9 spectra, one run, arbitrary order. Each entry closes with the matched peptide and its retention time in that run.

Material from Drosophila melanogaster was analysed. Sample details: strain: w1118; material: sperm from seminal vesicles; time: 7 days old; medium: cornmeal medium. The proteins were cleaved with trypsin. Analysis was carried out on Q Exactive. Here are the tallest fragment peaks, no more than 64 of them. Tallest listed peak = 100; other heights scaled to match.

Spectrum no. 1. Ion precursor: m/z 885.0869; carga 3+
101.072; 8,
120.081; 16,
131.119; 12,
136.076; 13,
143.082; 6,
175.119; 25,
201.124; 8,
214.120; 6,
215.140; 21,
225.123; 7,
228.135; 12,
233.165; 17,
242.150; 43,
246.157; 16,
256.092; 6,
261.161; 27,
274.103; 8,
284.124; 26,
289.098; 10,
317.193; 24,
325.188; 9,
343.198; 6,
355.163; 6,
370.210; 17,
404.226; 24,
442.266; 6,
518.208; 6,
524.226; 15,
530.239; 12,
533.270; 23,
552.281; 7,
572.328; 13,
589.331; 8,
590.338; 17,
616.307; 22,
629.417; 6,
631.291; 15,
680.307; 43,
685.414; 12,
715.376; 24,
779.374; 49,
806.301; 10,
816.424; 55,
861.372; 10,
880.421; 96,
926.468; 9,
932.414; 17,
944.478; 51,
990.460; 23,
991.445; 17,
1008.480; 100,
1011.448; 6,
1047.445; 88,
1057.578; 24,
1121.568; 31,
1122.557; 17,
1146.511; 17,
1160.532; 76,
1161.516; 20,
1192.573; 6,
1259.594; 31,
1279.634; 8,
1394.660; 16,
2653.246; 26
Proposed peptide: IQQC[+57.0215]TTEADIVDSALQTVM[+15.9949]ESAAR [0.99]
Ions assigned: y1 175.119; y2 246.157; y3 317.193; y4 404.226; y5 533.270; y6 680.307; y7 779.374; y8 880.421; y9 1008.480; y10 1121.568; y12 1279.634; y13 1394.660; b2 242.150; b3 370.210; b4 530.239; b5 631.291; b7 861.372; b8 932.414; b9 1047.445; b10 1160.532; b11 1259.594; y6-CH4SO 616.307; y7-CH4SO 715.376; y8-CH4SO 816.424; y9-CH4SO 944.478; y9-H2O 990.460; y9-NH3 991.445; y10-H2O 2+ 552.281; b2-NH3 225.123; prec 2653.246; internal AA 143.082; internal TV 201.124; internal DSA-H2O 256.092; internal DSA 274.103; internal QC[+57.0215] 289.098; internal LQT-H2O 325.188; internal LQT 343.198; internal LQTV 442.266; Imm-Q 101.072
Retention time: 87.7 min

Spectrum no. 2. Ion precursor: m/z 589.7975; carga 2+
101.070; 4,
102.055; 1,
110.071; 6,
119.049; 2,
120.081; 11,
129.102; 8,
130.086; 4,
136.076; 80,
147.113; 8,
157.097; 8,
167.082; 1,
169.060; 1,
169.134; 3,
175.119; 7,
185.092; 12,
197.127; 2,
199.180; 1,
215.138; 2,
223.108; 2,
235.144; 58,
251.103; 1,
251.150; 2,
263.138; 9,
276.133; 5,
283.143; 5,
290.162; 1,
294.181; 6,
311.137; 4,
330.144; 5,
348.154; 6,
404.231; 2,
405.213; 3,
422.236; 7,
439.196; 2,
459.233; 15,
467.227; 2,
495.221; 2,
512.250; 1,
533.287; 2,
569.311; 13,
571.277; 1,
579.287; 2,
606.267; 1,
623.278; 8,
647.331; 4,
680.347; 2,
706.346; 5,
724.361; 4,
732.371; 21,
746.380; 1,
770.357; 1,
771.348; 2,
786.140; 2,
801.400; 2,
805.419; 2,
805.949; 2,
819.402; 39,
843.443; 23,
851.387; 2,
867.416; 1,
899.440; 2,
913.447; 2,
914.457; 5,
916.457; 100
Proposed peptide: VYPSYFQFK [0.99]
Ions assigned: y1 147.113; y2 294.181; y3 422.236; y4 569.311; y5 732.371; y6 819.402; y7 916.457; b2 263.138; y1-H2O 129.102; y1-NH3 130.086; y3-H2O 404.231; y3-NH3 405.213; y6-H2O 801.400; a2 235.144; internal PS-CO 157.097; internal PS-H2O 167.082; internal PS 185.092; internal SY-CO 223.108; internal SY 251.103; internal FQ 276.133; internal YF-CO 283.143; internal YF 311.137; internal YPS-H2O 330.144; internal YPS 348.154; internal YFQ 439.196; internal PSYF 495.221; internal PSYFQ 623.278; Imm-Q 101.070; Imm-F 120.081; Imm-Y 136.076
Retention time: 66.2 min

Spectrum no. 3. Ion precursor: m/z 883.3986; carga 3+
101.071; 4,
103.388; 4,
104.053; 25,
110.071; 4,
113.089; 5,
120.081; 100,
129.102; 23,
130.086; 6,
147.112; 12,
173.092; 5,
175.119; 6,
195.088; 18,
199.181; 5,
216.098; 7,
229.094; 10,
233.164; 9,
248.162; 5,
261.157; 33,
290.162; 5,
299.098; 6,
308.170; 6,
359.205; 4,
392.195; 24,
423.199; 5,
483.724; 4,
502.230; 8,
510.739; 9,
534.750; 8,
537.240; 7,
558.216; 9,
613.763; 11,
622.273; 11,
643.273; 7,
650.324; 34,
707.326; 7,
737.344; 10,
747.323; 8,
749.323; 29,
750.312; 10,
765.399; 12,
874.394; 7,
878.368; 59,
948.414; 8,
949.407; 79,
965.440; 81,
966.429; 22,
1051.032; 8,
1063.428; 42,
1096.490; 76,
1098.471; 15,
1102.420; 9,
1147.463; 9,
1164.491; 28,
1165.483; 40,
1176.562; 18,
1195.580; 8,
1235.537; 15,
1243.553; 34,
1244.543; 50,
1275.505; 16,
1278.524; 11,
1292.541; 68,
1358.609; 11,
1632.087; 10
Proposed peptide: GHLDNISNNMFIGATNAENNEMNK [0.99]
Ions assigned: y1 147.112; y2 261.157; y3 392.195; y6 749.323; y7 878.368; y8 949.407; y9 1063.428; y10 1164.491; y11 1235.537; y12 1292.541; b2 195.088; b3 308.170; b4 423.199; b5 537.240; b6 650.324; b7 737.344; b9 965.440; b10 1096.490; b11 1243.553; b11 2+ 622.273; b13 2+ 707.326; y1-H2O 129.102; y1-NH3 130.086; y10-NH3 1147.463; y12-NH3 1275.505; b3-H2O 290.162; b9-NH3 948.414; b11-NH3 2+ 613.763; internal AT 173.092; internal TN 216.098; internal NN 229.094; Imm-M 104.053; Imm-H 110.071; Imm-F 120.081
Retention time: 66.1 min

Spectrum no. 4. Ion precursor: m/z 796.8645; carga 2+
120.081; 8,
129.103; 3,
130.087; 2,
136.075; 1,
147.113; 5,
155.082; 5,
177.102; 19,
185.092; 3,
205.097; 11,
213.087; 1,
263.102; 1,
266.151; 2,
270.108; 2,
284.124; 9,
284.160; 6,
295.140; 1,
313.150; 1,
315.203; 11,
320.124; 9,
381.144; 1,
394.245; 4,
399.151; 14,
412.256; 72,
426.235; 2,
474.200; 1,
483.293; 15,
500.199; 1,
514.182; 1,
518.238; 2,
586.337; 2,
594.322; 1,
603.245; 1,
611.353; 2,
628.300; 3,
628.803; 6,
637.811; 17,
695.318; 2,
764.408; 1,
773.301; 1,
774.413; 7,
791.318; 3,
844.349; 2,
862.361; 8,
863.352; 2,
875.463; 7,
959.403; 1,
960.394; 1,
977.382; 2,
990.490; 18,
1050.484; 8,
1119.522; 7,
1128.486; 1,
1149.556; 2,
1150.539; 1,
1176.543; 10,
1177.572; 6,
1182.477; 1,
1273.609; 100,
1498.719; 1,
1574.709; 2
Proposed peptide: GFDPGEDTYQAPPAK [0.99]
Ions assigned: y1 147.113; y3 315.203; y4 412.256; y5 483.293; y6 611.353; y7 774.413; y8 875.463; y9 990.490; y11 1176.543; y12 1273.609; b2 205.097; b3 320.124; b5 474.200; b6 603.245; y1-H2O 129.103; y1-NH3 130.087; y4-H2O 394.245; y6-NH3 594.322; y12-H2O 2+ 628.300; a2 177.102; internal PG 155.082; internal DP-CO 185.092; internal DP 213.087; internal FD 263.102; internal APP 266.151; internal DPG 270.108; internal PGE 284.124; internal DPGE 399.151; internal PGEDT 500.199; Imm-F 120.081; Imm-Y 136.075
Retention time: 50.0 min

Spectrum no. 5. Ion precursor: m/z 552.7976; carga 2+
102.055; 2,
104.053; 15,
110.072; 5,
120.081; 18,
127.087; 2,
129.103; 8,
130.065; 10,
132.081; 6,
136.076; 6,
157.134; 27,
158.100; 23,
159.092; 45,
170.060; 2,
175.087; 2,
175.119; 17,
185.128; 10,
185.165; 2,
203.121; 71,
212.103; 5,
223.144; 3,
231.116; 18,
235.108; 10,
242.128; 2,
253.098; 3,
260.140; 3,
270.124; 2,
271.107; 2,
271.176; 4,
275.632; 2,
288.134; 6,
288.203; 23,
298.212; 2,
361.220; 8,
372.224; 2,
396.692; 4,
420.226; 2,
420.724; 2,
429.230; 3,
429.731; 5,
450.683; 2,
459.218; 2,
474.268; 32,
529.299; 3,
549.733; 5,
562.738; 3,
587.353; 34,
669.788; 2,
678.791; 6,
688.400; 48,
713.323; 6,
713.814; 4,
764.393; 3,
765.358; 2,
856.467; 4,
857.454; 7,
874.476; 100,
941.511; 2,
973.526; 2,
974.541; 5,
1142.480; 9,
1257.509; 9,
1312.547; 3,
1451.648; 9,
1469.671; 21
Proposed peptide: MVWTLGELR [0.99]
Ions assigned: y1 175.119; y2 288.203; y4 474.268; y5 587.353; y6 688.400; y7 874.476; b2 231.116; y2-NH3 271.176; y7-H2O 856.467; y7-NH3 857.454; y7-NH3 2+ 429.230; a2 203.121; internal WT-CO 260.140; internal WT-H2O 270.124; internal WT 288.134; Imm-E 102.055; Imm-M 104.053; Imm-W 159.092
Retention time: 73.6 min

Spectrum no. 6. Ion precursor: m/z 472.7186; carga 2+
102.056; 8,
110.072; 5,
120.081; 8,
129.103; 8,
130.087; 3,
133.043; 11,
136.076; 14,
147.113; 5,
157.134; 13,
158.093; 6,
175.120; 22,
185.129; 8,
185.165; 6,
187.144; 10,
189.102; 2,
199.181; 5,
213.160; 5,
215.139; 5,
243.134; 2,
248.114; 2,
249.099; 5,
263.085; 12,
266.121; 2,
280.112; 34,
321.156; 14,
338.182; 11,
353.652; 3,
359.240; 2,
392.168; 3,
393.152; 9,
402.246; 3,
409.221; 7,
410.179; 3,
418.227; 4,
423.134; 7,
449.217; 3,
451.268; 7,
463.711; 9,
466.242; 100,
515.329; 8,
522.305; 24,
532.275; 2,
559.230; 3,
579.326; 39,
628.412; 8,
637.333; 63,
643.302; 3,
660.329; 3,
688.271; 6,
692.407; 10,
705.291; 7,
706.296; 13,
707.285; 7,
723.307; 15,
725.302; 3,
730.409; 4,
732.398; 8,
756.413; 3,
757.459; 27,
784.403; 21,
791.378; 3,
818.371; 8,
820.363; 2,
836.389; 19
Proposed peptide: C[+57.0215]FDAIYR [0.99]
Ions assigned: y1 175.120; y2 338.182; y3 451.268; y4 522.305; y5 637.333; y6 784.403; b3 423.134; y1-NH3 158.093; y2-NH3 321.156; a1 133.043; a2 280.112; prec-H2O 2+ 463.711; Imm-F 120.081; Imm-Y 136.076
Likely co-fragmented peptide: QHGSPSELIGAYR/3 at m/z 472.24, with y3 409.221; b4 410.179; y4 466.242; y5 579.326; y6 692.407; b7 723.307; b8 836.389
Retention time: 52.3 min

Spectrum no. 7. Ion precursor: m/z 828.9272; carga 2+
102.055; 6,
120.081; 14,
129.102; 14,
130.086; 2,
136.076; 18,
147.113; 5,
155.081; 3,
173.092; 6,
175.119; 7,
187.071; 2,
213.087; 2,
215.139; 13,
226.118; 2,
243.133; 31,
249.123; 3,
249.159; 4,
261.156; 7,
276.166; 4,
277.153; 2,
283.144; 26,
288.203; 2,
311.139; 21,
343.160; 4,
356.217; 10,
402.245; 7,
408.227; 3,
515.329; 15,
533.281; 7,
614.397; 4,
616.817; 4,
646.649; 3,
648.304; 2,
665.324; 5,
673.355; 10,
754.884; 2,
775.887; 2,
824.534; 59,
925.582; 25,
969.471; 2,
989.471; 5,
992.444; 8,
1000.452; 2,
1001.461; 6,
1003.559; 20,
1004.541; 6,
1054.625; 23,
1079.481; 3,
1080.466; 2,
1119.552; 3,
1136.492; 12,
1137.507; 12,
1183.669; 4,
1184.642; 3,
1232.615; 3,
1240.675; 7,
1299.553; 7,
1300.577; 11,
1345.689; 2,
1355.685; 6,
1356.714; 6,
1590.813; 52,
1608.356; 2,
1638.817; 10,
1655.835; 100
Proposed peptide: ATEDGEETPLVLNIR [0.99]
Ions assigned: y1 175.119; y2 288.203; y3 402.245; y4 515.329; y5 614.397; y7 824.534; y8 925.582; y9 1054.625; y10 1183.669; b2 173.092; b2-H2O 155.081; Imm-E 102.055
Likely co-fragmented peptide: LELYGSTDQDAWTR/2 at m/z 827.89, with b2 243.133; y2 276.166; b3 356.217; y4 533.281; y8 992.444; y9 1079.481; y10 1136.492; y11 1299.553
Retention time: 67.0 min

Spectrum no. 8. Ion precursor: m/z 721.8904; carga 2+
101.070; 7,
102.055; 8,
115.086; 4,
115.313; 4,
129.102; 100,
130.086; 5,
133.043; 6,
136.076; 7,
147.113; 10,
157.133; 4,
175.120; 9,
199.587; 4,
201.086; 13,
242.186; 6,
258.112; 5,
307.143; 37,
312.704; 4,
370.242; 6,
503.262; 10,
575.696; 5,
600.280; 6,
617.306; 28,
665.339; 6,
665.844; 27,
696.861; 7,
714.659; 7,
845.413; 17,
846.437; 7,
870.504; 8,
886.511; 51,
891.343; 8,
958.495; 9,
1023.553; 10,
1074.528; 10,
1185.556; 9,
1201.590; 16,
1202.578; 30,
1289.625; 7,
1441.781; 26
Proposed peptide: IKQDLIDNPVC[+57.0215]K [0.99]
Ions assigned: y1 147.113; y2 307.143; y4 503.262; y5 617.306; y7 845.413; y8 958.495; y10 1201.590; y11 2+ 665.339; b2 242.186; b3 370.242; y1-H2O 129.102; y1-NH3 130.086; y5-NH3 600.280; Imm-Q 101.070; Imm-C(cam) 133.043
Retention time: 49.3 min

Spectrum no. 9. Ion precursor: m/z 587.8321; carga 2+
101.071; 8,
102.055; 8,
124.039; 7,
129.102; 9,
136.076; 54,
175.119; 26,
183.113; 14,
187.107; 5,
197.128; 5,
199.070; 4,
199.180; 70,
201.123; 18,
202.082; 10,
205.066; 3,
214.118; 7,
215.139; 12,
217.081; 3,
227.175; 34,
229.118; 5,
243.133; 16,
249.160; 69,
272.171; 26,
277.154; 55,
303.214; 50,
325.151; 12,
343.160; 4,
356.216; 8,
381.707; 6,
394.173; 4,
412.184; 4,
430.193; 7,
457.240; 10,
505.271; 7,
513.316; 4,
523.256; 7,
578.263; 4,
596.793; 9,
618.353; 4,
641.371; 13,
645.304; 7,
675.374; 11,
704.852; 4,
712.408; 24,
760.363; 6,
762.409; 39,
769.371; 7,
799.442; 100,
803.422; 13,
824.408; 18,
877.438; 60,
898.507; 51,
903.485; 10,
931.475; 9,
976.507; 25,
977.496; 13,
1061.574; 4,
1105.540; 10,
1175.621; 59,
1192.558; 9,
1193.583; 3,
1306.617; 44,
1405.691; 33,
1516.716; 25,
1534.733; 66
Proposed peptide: LYVSAQQIPR [0.99]
Ions assigned: y1 175.119; y2 272.171; y4 513.316; y5 641.371; y6 712.408; y7 799.442; y8 898.507; y9 1061.574; b2 277.154; b8 903.485; a2 249.160; Imm-Q 101.071; Imm-Y 136.076
Likely co-fragmented peptide: ILEVNSEVDSGLSDKR/3 at m/z 587.64, with b2 227.175; y2 303.214; b3 356.216; y4 505.271; y5 618.353; y6 675.374; y7 762.409; y8 877.438; y9 976.507; y10 1105.540; y12 1306.617; y13 1405.691; y14 1534.733
Retention time: 51.4 min